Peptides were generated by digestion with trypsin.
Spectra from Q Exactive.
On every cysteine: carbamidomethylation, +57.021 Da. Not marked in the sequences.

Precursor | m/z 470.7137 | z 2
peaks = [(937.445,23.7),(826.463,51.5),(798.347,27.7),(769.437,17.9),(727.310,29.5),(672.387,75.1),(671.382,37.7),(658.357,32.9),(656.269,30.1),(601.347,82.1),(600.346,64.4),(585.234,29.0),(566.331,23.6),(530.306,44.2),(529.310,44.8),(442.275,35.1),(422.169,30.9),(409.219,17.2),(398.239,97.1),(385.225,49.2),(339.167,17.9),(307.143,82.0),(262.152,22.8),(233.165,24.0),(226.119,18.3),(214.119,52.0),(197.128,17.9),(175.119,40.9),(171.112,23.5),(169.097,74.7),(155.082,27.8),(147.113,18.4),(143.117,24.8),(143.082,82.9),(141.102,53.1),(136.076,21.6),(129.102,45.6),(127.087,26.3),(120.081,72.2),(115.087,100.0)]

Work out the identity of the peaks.
115.087 is a(1), 129.102 is y(1)-H2O, 136.076 is Y immonium, 143.082 is b(1), 147.113 is y(1), 214.119 is b(2), 307.143 is y(2), 422.169 is y(3), 585.234 is y(4), 656.269 is y(5), 727.310 is y(6), 798.347 is y(7)

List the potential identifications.
[+43.0058]-VAAAYDCK - probable

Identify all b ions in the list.
b1 and b2.

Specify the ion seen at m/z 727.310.
The peak at m/z 727.310 is assigned to y(6), which represents the last 6 residues (AAYDCK), charge 1+.

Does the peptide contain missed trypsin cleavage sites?
Count: 0.